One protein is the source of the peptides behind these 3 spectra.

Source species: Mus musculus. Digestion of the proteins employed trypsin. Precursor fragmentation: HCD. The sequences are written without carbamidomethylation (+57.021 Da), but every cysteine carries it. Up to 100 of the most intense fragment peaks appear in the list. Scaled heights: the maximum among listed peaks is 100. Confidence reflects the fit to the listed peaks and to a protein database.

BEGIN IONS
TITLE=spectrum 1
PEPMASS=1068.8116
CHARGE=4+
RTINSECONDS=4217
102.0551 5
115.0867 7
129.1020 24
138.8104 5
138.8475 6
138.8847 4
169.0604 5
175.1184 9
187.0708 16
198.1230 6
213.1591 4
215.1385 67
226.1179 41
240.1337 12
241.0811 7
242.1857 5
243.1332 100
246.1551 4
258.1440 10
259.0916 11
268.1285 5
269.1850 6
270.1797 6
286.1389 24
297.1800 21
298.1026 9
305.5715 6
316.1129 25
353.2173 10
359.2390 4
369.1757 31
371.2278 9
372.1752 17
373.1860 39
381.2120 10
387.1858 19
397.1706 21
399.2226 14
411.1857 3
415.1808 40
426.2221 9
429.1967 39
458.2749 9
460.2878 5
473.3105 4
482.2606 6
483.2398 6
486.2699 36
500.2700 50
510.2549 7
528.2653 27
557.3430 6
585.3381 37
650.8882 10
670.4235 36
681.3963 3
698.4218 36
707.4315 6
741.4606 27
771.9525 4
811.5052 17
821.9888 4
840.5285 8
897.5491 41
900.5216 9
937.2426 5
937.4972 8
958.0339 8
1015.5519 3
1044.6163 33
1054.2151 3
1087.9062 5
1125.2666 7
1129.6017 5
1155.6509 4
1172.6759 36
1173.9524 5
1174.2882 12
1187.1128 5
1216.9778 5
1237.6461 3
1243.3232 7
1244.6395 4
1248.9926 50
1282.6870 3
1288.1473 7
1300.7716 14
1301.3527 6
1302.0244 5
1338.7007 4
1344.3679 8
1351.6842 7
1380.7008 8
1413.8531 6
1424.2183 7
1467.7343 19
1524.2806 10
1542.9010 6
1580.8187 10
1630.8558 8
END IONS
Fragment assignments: 243.1332 [b2], 215.1385 [a2], 500.2700 [a5], 1248.9926 [y35^3], 226.1179 [internal PQ], 897.5491 [y9], 415.1808 [internal EEGV], 429.1967 [b4], 373.1860 [internal PQF], 585.3381 [internal PQFLV], 670.4235 [y6], 698.4218 [y13-H2O^2], 486.2699 [internal PQFL], 1172.6759 [y11], 1044.6163 [y10], 741.4606 [y7], 528.2653 [b5], 316.1129 [internal EEG], 286.1389 [internal EGV], 387.1858 [internal SAVE], 1467.7343 [y28^2], 372.1752 [b3], 187.0708 [internal EG], 1300.7716 [y12], 1174.2882 [y33^3+i], 240.1337 [internal SAV-H2O], 259.0916 [internal EE], 1524.2806 [y29^2], 650.8882 [y12^2], 1580.8187 [y30^2], 258.1440 [internal SAV], 353.2173 [internal ELK-H2O], 900.5216 [y17^2], 175.1184 [y1], 298.1026 [internal EEG-H2O], 371.2278 [internal ELK], 840.5285 [y8], 958.0339 [y18^2], 1380.7008 [y26^2], 1288.1473 [y24^2], 510.2549 [b5-H2O], 1424.2183 [y27^2], 241.0811 [internal EE-H2O], 198.1230 [internal PQ-CO], 1413.8531 [y13], 707.4315 [y13^2], 1542.9010 [y14], 460.2878 [y4], 242.1857 [internal LK], 268.1285 [internal EGV-H2O], 169.0604 [internal EG-H2O], 102.0551 [imm E], 1129.6017 [y21^2], 1173.9524 [y33^3], 1187.1128 [y22^2], 246.1551 [y2], 771.9525 [y14^2], 213.1591 [internal LV], 1244.6395 [y23^2], 473.3105 [internal FLVL], 1155.6509 [y11-NH3], 359.2390 [y3], 411.1857 [b4-H2O], 1015.5519 [y19^2], 1054.2151 [y30^3]
Assignment: IEEGVPQFLVLISSGKSDDEVDDSAVELKQFGVAPLTIAR (prob. 0.99)

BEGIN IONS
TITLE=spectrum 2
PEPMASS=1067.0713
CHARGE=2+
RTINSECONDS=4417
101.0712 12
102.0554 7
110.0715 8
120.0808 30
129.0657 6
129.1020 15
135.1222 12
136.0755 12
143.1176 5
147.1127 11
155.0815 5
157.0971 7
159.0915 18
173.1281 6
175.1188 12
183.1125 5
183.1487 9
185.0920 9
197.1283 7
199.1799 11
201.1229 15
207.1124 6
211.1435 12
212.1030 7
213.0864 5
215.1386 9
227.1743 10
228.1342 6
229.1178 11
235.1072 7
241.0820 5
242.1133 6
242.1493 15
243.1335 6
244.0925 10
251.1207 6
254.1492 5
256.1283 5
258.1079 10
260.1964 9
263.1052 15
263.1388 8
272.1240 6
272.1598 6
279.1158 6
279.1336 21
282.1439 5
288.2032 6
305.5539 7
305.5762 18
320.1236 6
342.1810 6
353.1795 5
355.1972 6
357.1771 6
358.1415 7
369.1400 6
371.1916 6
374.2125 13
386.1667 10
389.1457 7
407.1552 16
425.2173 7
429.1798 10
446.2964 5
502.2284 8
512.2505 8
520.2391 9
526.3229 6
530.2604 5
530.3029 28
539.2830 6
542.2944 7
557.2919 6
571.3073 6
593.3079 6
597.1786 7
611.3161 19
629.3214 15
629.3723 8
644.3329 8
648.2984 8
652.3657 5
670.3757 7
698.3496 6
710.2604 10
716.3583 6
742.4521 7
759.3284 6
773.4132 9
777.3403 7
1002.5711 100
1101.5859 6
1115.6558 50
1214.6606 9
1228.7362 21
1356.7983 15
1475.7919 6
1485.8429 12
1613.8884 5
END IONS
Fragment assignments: 1002.5711 [y9], 1115.6558 [y10], 120.0808 [imm F], 530.3029 [y5], 1228.7362 [y11], 407.1552 [b4], 1356.7983 [y12], 374.2125 [y3], 101.0712 [imm Q], 1485.8429 [y13], 175.1188 [y1], 136.0755 [imm Y], 386.1667 [internal QEQ], 520.2391 [b5], 629.3723 [y6], 648.2984 [b6], 502.2284 [b5-H2O], 235.1072 [b2], 777.3403 [b7], 742.4521 [y7], 389.1457 [b4-H2O], 102.0554 [imm E], 371.1916 [internal LQE], 207.1124 [a2], 320.1236 [internal FGD], 759.3284 [b7-H2O], 357.1771 [internal DLQ], 228.1342 [internal GVA], 1613.8884 [y14], 353.1795 [internal LQE-H2O]
Assignment: SFGDLQEQILPYLVGVAQR (prob. 0.99)

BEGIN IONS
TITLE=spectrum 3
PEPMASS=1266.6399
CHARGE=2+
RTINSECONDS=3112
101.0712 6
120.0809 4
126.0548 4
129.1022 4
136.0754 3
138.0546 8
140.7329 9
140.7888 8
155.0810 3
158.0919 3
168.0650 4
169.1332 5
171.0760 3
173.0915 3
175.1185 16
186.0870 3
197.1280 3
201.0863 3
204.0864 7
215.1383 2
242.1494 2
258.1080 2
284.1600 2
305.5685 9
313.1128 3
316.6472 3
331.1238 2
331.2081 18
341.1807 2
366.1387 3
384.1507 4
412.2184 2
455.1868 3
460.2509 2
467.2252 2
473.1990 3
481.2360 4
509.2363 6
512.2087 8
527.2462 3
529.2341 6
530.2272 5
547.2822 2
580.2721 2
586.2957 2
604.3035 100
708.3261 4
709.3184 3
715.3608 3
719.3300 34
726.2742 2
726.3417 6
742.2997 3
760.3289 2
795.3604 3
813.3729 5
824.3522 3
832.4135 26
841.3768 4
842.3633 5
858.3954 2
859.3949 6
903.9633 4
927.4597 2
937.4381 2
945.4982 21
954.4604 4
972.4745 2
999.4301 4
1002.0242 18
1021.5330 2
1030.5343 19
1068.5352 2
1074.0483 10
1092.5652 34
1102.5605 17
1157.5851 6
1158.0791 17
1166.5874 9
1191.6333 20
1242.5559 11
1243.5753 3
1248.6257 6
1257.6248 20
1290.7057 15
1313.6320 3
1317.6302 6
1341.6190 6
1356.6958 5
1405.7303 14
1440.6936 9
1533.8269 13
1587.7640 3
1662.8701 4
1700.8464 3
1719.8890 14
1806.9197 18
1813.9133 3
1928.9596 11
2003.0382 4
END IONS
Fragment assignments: 604.3035 [y6], 1092.5652 [y10], 719.3300 [y7], 832.4135 [y8], 945.4982 [y9], 1191.6333 [y11], 1257.6248 [prec-H2O^2], 1030.5343 [y20^2], 1806.9197 [y17], 331.2081 [y3], 1002.0242 [y19^2], 1158.0791 [y23-NH3^2], 1102.5605 [y22^2], 175.1185 [y1], 1290.7057 [y12], 1405.7303 [y13], 1719.8890 [y16], 1533.8269 [y14], 1928.9596 [b19], 1242.5559 [b13], 1074.0483 [y21^2], 1166.5874 [y23^2], 1440.6936 [b15], 512.2087 [b6-H2O], 726.3417 [b8], 101.0712 [imm Q], 1341.6190 [b14], 1157.5851 [y23-H2O^2], 169.1332 [internal PV-CO], 813.3729 [b9], 999.4301 [b11], 708.3261 [b8-H2O], 120.0809 [imm F], 1662.8701 [y15], 903.9633 [y17^2], 2003.0382 [y19], 201.0863 [b2], 473.1990 [b5], 1313.6320 [a14], 1700.8464 [b17], 1587.7640 [b16], 795.3604 [b9-H2O], 455.1868 [b5-H2O], 186.0870 [internal QG], 197.1280 [internal PV], 158.0919 [y1-NH3], 1813.9133 [b18], 155.0810 [internal GP], 173.0915 [a2], 709.3184 [b8-NH3], 547.2822 [y5], 284.1600 [internal PVS], 341.1807 [internal SGPV], 460.2509 [y4], 331.1238 [internal GSEG], 258.1080 [internal EQ], 586.2957 [y6-H2O], 1021.5330 [y20-H2O^2]
Assignment: AEQGSGPVSGEKDVVFLIDGSEGVR (prob. 0.99)

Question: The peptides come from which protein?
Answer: Collagen alpha-3(VI) chain (Col6a3, E9PWQ3).